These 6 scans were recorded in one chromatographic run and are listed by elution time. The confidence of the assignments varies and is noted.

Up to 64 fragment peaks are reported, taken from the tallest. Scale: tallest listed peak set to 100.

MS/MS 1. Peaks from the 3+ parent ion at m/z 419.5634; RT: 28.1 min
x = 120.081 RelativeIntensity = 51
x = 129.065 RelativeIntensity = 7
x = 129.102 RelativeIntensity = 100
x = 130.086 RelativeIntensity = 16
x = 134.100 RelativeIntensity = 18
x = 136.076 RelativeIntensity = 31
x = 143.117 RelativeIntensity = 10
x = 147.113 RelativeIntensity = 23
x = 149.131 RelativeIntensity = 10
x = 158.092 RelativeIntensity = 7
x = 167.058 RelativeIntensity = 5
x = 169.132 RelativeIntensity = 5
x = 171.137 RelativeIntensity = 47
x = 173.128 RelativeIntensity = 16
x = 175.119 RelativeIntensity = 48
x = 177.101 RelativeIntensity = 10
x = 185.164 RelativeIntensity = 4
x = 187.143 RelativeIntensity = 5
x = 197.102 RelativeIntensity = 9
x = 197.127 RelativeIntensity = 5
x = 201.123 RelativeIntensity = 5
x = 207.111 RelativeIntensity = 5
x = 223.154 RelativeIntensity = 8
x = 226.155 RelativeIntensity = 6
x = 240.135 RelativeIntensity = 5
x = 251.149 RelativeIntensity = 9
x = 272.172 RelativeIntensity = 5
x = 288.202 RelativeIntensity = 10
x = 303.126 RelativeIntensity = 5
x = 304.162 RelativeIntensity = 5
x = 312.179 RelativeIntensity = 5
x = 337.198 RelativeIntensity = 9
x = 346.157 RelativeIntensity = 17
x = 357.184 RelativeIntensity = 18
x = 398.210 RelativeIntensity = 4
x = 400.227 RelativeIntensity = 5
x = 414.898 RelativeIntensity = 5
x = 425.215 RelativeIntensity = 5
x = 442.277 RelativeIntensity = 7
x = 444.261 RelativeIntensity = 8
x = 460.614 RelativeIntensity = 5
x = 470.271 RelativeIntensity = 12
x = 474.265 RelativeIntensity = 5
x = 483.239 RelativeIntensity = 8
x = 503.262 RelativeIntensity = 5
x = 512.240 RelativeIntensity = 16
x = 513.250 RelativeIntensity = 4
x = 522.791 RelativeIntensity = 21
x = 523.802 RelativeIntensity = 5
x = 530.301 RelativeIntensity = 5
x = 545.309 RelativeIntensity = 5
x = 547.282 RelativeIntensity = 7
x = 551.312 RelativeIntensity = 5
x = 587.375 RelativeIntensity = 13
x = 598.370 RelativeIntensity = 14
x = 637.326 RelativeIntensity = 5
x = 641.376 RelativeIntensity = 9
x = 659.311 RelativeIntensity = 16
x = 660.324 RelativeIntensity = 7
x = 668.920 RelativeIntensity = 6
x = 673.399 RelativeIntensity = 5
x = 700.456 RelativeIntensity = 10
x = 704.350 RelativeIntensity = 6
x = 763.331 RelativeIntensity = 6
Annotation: y1 +R at 175.119 | y3 +SY at 425.215 | y4 +S at 512.240 | y5 +F at 659.311 | b3 +RAE at 357.184 | b4 +I at 470.271 | b5 +K at 598.370 | y1-NH3 at 158.092 | a4 at 442.277 | imm. F at 120.081 | imm. Y at 136.076
Candidates, best first:
1. RAEIKFSSYR (prob. 90%)
Precursor mass error: +0.8 ppm; Matched intensity: 29%; Order not shown by the fragments: R1-E3, S8-Y9

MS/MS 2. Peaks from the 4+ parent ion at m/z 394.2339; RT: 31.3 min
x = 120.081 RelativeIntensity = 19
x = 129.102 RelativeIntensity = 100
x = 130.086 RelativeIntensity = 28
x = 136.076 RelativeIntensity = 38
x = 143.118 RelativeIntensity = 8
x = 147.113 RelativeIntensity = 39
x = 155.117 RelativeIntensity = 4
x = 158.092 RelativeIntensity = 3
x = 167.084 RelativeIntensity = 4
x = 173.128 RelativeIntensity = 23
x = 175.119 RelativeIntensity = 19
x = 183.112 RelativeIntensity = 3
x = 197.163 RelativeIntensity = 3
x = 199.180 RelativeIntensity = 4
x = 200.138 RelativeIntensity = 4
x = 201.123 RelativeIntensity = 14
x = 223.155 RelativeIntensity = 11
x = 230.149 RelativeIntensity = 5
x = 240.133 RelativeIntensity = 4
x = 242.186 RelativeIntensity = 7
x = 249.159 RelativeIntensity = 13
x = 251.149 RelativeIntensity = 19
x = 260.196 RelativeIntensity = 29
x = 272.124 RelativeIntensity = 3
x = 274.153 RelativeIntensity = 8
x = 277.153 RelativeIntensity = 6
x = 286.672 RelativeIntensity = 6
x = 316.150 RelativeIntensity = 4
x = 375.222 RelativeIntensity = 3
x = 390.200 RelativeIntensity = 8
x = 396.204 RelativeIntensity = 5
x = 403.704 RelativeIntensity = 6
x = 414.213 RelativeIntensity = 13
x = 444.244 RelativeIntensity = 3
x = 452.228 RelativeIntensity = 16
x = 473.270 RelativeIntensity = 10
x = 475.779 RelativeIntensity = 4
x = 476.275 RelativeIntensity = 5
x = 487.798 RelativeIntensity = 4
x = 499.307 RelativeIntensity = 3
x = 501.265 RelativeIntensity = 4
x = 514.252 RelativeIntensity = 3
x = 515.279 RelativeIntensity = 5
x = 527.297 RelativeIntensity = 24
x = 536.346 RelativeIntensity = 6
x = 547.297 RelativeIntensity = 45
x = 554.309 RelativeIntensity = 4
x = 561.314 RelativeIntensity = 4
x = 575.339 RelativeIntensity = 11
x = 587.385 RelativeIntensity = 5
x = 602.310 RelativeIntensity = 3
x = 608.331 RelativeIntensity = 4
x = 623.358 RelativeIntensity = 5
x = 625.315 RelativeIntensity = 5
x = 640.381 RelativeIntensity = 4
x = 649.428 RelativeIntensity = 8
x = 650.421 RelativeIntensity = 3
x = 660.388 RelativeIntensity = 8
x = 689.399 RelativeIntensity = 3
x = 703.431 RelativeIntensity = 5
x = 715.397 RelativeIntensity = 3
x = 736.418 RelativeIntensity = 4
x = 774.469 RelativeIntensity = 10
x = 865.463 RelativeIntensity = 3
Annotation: y1 +K at 147.113 | y2 +L at 260.196 | y3 +D at 375.222 | y5 +SI at 575.339 | y6 +K at 703.431 | y7 +A at 774.469 | y9++ +TV at 487.798 | y12++ +DGV at 623.358 | b2 +VT at 201.123 | b4 +KD at 444.244 | b5 +G at 501.265 | y1-H2O at 129.102 | y1-NH3 at 130.086 | y2-H2O at 242.186 | b2-H2O at 183.112 | a2 at 173.128 | a5 at 473.270 | internal DGV at 272.124 | internal SID at 316.150
Candidates, best first:
1. VTKDGVTVAKSIDLK (prob. 99%)
Precursor mass error: -1.4 ppm; Matched intensity: 44%; Order not shown by the fragments: V1-T2, T7-V8, S11-I12

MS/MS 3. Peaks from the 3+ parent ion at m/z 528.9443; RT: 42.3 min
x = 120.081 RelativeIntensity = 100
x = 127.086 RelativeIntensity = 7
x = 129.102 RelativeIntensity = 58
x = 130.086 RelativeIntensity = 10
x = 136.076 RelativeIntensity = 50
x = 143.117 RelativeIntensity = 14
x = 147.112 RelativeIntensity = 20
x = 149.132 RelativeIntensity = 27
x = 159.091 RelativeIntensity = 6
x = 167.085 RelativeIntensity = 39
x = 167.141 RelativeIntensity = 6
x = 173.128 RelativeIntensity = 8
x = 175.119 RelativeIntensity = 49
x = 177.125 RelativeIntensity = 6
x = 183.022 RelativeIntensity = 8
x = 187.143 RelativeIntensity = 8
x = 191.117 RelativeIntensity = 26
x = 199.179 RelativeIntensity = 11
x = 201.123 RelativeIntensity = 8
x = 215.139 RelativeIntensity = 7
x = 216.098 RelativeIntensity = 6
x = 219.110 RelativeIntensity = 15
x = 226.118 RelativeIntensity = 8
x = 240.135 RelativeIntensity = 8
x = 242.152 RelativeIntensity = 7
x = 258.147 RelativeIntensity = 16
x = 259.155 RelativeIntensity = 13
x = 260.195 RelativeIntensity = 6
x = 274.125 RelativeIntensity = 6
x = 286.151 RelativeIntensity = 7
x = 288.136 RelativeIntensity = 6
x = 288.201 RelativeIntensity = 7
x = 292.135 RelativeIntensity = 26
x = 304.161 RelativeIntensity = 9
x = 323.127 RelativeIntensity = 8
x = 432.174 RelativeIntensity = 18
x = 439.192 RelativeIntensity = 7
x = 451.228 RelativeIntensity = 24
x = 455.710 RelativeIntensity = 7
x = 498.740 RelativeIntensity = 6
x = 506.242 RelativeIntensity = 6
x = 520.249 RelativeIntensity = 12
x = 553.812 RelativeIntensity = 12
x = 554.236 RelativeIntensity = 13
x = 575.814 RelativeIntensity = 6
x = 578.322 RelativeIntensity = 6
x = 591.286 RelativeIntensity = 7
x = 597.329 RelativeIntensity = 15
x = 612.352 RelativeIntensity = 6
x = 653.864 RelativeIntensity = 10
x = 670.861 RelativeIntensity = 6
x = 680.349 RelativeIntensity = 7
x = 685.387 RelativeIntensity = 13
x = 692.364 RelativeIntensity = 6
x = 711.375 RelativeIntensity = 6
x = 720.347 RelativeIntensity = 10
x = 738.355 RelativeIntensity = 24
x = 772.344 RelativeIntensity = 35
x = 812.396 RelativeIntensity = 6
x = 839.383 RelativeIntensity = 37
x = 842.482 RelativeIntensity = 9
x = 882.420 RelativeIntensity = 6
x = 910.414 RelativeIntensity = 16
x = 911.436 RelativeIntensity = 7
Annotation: y1 +R at 175.119 | y2 +E at 304.161 | y9++ at 553.812 | y10++ +S at 597.329 | y11++ +L at 653.864 | y2-H2O at 286.151 | imm. Y at 136.076
Candidates, best first:
1. YDLSPITVKYTER (prob. 80%)

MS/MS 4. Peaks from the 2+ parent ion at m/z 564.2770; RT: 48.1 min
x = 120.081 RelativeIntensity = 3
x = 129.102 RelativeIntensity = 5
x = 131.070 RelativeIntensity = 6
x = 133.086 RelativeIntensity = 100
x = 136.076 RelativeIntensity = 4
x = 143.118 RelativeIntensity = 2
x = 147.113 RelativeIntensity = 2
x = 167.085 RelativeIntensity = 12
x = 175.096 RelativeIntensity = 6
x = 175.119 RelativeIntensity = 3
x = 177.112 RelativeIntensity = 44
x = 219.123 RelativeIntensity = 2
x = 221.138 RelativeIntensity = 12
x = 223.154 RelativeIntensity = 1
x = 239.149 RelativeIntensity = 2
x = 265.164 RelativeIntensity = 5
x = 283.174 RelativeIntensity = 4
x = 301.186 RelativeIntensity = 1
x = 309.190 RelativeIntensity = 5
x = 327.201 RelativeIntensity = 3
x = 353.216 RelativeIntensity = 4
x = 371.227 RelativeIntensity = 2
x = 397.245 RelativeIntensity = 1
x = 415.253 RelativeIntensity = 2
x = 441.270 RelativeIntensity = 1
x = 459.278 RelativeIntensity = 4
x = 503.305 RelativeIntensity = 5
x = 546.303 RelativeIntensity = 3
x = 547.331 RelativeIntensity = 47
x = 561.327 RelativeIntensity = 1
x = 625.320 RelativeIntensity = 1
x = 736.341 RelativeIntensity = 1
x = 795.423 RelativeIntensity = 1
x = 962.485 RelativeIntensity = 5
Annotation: no assignments
Candidates, best first: no confident match

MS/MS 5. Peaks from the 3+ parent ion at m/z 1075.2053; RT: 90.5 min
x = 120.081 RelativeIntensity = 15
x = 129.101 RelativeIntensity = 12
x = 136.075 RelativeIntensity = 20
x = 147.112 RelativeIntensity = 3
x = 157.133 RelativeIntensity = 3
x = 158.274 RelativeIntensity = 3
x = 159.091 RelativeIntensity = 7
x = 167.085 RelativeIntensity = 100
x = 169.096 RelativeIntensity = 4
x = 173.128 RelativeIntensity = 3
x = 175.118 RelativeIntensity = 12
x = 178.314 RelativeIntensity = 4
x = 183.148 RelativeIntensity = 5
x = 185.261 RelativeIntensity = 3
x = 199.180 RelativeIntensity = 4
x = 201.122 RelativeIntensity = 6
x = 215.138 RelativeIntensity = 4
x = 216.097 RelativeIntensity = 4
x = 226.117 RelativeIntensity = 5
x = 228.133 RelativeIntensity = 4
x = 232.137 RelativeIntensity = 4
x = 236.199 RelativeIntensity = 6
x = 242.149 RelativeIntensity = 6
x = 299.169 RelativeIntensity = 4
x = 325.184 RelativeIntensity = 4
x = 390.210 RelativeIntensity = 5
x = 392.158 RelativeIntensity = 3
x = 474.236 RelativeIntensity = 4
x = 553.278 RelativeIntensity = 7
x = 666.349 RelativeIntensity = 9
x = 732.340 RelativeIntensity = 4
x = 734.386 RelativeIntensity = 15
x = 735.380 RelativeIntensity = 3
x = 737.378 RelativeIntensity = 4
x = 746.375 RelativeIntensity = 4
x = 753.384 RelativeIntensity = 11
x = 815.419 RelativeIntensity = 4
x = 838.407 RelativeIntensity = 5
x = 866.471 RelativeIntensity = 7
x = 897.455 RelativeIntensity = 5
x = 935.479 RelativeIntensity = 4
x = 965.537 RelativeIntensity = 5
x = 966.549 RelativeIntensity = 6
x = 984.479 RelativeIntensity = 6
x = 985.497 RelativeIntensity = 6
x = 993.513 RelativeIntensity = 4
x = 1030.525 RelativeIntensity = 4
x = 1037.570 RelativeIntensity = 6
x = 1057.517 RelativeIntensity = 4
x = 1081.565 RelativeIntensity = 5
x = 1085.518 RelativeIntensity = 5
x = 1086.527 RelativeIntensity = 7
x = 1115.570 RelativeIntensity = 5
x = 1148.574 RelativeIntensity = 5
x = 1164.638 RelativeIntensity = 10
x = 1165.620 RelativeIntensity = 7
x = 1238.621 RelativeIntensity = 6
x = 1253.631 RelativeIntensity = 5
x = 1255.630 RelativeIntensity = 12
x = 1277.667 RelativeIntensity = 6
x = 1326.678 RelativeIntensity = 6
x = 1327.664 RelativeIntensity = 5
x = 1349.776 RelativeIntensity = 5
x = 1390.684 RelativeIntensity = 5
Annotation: y1 +R at 175.118 | y2 +G at 232.137 | y4 +AS at 390.210 | y5 +Y at 553.278 | y6 +L at 666.349 | y7 +S at 753.384 | y8 +L at 866.471 | y9 +V at 965.537 | y11 +QA at 1164.638 | b4 at 474.236 | y7-H2O at 735.380 | internal ASG at 216.097 | internal QAV at 299.169 | imm. F at 120.081 | imm. Y at 136.075 | y9 isotope at 966.549
Candidates, best first:
1. MTQIMFEAFNTPAMYVAIQAVLSLYASGR (prob. 90%)
Precursor mass error: +0.8 ppm; Matched intensity: 27%; Order not shown by the fragments: M1-I4, M5-I18, Q19-A20, A26-S27

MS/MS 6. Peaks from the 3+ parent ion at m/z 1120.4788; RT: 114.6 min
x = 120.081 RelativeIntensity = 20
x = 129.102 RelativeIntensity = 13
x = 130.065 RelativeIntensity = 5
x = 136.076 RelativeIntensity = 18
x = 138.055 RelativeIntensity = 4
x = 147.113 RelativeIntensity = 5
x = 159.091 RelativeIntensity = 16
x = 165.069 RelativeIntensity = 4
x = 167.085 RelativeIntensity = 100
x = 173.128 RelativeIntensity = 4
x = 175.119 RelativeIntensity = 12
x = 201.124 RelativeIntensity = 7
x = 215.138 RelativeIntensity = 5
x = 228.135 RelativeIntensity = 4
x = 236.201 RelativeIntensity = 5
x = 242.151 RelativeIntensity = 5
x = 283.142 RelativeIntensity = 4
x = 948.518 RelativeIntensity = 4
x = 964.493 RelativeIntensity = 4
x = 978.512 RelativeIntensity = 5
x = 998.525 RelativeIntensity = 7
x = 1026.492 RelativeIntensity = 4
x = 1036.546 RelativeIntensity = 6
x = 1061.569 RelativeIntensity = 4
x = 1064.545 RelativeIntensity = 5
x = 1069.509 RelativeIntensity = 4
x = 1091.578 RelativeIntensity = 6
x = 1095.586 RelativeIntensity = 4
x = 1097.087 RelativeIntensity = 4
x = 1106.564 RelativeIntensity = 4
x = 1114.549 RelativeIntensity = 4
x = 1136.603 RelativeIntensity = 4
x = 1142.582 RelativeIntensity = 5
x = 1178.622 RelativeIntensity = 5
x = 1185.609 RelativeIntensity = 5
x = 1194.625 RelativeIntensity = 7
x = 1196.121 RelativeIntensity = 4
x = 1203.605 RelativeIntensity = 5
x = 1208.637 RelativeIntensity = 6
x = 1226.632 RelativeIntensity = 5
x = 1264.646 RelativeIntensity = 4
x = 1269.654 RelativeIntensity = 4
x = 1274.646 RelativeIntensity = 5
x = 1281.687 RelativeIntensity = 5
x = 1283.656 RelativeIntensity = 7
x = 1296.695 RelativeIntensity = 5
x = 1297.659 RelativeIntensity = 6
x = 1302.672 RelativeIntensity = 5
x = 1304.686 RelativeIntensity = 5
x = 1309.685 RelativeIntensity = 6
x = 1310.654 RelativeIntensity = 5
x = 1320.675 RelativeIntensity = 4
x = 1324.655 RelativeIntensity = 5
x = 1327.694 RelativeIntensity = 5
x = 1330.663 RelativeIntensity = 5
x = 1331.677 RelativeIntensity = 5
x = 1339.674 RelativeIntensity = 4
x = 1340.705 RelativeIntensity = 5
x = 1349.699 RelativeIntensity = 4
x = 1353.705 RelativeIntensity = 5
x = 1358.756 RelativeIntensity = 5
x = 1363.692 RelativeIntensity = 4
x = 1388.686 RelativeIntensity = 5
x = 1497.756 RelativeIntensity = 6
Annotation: no assignments
Candidates, best first: unassigned

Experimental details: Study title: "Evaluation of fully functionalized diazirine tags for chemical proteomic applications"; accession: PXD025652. Species of origin: Homo sapiens. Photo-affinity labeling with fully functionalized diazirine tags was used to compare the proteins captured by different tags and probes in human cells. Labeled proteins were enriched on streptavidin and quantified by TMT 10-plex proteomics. Digested with trypsin. The instrument was Orbitrap Fusion Lumos, and the fragmentation method was HCD.